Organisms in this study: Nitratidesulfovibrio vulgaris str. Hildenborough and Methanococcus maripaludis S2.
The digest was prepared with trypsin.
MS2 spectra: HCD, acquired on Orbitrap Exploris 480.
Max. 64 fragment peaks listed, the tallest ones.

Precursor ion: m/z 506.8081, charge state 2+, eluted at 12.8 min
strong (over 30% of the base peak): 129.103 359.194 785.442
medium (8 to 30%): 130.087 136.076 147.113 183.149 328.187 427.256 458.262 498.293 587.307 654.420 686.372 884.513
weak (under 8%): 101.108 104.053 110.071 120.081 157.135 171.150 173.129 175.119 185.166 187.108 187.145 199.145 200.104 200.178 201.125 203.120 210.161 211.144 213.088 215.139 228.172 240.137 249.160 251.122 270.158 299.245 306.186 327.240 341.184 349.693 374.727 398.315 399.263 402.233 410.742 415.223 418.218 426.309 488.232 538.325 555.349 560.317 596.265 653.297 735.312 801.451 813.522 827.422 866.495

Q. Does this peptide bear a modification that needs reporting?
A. No modifications to list.

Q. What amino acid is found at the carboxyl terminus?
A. Lysine, K.

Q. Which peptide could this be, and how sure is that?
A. {"KVVVEVPDK": "secure, 99%"}

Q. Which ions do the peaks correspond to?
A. a1 = 101.11, y1-H2O = 129.10, y1-NH3 = 130.09, y1 = 147.11, int VV-CO = 171.15, int VV = 199.15, a2 = 200.18, b2-H2O = 210.16, b2-NH3 = 211.14, int PD = 213.09, b2 = 228.17, a3 = 299.25, b3 = 327.24, int VVE = 328.19, y3-H2O = 341.18, y3 = 359.19, a4 = 398.32, b4 = 426.31, int VVVE = 427.26, y4 = 458.26, precursor-NH3^2 = 498.29, b5-NH3 = 538.33, b5 = 555.35, y5 = 587.31, b6 = 654.42, y6 = 686.37, y7 = 785.44, b8 = 866.50, y8 = 884.51